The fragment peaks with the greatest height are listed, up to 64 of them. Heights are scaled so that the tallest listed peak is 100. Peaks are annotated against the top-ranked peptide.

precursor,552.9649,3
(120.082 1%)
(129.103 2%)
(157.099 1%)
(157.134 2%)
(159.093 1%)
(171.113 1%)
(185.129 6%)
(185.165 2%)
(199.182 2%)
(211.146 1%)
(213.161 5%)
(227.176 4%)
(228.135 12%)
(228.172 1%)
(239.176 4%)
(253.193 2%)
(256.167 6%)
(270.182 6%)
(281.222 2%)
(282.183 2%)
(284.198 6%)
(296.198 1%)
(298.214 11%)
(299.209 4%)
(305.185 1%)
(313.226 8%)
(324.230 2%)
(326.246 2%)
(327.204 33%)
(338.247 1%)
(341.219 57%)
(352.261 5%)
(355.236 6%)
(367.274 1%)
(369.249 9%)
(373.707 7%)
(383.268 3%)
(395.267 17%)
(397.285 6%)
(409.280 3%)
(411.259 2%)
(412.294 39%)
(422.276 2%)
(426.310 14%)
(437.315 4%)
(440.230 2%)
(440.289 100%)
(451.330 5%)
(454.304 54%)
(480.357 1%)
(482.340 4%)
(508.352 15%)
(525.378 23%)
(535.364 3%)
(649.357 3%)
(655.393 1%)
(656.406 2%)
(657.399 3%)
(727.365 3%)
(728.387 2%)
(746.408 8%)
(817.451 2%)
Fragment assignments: y1-H2O 129.10, a3 228.17, b3 256.17, y3 305.19, y8 2+ 373.71, y7 649.36, b8 727.37, y8 746.41, y9 817.45
Potential peptides:
* AALGEDLGIAPGTSVTGK, good
Elemental formula: C71H121N19O26
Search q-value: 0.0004
Residues whose order the peaks leave open: A1-L3, G4-G8, G12-V15, T16-K18

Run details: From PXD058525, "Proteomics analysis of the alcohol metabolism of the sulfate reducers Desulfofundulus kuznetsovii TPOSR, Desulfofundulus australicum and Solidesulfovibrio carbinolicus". Conditions of this sample: material: cells; genotype: wild type; treatment: electron donor: methanol; dose: 20 mM; medium: sulfate basal medium with cobalt and vitamin B12; time: mid-exponential phase. Proteolysis: trypsin. The measurements used Orbitrap Exploris 480 as the mass spectrometer and HCD for fragmentation.